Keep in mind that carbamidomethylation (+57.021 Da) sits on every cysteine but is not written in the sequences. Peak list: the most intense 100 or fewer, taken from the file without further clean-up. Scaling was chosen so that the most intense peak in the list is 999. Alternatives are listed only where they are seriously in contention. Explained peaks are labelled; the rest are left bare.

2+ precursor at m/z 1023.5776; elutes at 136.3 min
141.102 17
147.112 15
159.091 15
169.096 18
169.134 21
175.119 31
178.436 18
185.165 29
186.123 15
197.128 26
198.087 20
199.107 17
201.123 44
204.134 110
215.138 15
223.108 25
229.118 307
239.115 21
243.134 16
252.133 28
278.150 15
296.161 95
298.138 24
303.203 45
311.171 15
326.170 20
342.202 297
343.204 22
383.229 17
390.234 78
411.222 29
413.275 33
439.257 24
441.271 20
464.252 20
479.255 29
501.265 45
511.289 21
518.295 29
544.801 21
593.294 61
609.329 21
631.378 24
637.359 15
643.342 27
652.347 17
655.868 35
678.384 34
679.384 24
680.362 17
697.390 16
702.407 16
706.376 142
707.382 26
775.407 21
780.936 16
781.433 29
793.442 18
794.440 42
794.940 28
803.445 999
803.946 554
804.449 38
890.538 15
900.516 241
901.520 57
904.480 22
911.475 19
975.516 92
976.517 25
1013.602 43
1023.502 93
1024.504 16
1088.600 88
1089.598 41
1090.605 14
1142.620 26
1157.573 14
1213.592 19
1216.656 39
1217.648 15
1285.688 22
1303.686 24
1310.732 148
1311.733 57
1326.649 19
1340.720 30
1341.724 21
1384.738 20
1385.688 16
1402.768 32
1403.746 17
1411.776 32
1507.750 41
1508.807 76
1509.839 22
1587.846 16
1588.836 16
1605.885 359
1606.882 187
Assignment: no peptide assigned
Neutral mass: 2045.141 Da

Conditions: The sample was sourced from Mus musculus. Sample conditions: genotype: wild type. Protease: trypsin. Recorded with HCD fragmentation (instrument: Q Exactive Plus).